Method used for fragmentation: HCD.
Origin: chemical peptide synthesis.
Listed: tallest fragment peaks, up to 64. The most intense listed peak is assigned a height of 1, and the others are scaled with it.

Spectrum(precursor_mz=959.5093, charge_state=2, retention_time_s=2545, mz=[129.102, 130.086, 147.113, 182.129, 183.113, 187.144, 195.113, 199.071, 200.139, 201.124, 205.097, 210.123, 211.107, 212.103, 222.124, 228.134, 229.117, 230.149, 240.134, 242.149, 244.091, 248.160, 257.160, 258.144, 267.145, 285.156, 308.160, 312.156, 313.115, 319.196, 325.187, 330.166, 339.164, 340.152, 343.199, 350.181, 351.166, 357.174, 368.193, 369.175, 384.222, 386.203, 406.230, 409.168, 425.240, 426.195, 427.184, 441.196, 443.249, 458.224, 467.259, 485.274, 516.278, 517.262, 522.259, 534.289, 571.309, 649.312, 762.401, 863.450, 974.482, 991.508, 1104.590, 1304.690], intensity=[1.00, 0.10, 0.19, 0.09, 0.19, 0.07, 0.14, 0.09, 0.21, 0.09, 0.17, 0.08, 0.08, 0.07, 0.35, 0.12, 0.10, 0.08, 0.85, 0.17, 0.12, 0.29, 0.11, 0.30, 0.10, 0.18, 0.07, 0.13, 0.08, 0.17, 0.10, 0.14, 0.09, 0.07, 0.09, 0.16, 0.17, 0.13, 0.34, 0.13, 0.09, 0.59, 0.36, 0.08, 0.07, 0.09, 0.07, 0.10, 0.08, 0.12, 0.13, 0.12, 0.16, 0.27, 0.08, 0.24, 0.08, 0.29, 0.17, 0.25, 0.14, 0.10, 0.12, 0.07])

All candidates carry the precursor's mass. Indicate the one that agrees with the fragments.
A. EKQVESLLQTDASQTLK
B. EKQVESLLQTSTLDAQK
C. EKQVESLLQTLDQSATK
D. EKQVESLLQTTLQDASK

Option C.

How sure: 99%
Fragment ions: 147.113 [y1], 248.160 [y2], 319.196 [y3], 406.230 [y4], 534.289 [y5], 649.312 [y6], 762.401 [y7], 863.450 [y8], 991.508 [y9], 1104.590 [y10], 1304.690 [y12], 258.144 [b2], 386.203 [b3], 485.274 [b4], 129.102 [y1-18], 130.086 [y1-17], 516.278 [y5-18], 517.262 [y5-17], 974.482 [y9-17], 240.134 [b2-18], 368.193 [b3-18], 369.175 [b3-17], 467.259 [b4-18], 230.149 [a2], 183.113 [int(SL-18)], 200.139 [int(QV-28)], 201.124 [int(SL)], 211.107 [int(VE-18)], 228.134 [int(QV)], 229.117 [int(VE)], 242.149 [int(LQ)], 244.091 [int(DQ)], 257.160 [int(KQ)], 312.156 [int(ESL-18)], 325.187 [int(LQT-18)], 330.166 [int(ESL)], 343.199 [int(LQT)], 443.249 [int(ESLL)], 458.224 [int(QTLD)]